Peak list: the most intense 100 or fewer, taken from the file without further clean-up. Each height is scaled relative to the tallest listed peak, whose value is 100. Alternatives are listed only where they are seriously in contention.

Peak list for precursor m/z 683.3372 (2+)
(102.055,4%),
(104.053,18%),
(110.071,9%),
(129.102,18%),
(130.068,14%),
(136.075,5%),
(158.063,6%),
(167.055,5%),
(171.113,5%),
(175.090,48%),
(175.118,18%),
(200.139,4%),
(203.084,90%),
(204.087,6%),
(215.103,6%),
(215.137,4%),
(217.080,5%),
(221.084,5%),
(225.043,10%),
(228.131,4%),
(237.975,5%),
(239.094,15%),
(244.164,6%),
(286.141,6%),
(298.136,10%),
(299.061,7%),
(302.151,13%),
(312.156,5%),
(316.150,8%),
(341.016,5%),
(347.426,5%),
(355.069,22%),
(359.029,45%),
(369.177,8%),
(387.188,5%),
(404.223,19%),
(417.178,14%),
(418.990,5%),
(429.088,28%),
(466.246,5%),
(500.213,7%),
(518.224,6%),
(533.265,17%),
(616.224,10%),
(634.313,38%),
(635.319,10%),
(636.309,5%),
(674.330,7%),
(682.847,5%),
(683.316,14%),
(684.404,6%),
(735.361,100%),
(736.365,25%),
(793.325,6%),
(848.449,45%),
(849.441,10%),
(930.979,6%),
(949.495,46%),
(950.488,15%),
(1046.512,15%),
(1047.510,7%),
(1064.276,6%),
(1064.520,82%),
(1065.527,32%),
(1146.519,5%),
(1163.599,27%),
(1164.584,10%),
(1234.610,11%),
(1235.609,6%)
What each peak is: 175.118 y1 | 404.223 y3 | 533.265 y4 | 634.313 y5 | 735.361 y6 | 848.449 y7 | 949.495 y8 | 1064.520 y9 | 1163.599 y10 | 1234.610 y11 | 203.084 b2 | 302.151 b3 | 417.178 b4 | 518.224 b5 | 466.246 y8-H2O 2+ | 1046.512 y9-H2O | 500.213 b5-H2O | 175.090 a2 | 674.330 precursor-H2O 2+ | 171.113 internal-AV | 215.103 internal-VD | 215.137 internal-TL | 217.080 internal-DT | 286.141 internal-AVD | 298.136 internal-VDT-H2O | 316.150 internal-VDT | 387.188 internal-AVDT | 102.055 immonium E | 104.053 immonium M | 204.087 b2 isotope | 635.319 y5 isotope | 736.365 y6 isotope | 1047.510 y9-H2O isotope | 1065.527 y9 isotope | 1235.609 y11 isotope
Top candidate: MAVDTLTTETQR
Conf.: 0.99
Runners-up: none in contention
Modifications: none
Formula: C55H96N16O22S
Monoisotopic mass: 1364.6606 Da
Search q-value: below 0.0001
Protein match: RNA polymerase sigma factor SigB (BATR1942_21105, A0ABM5M4L9)
Species: Bacillus atrophaeus
Precursor neutral mass: 1364.660 Da
Residues the ladder does not order: T10-Q11

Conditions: This sample is of Bacillus atrophaeus ATCC 9372 origin. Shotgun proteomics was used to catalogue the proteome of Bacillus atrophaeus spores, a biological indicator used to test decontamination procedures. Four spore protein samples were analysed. For digestion, trypsin was used. Instrument of acquisition: Q Exactive HF.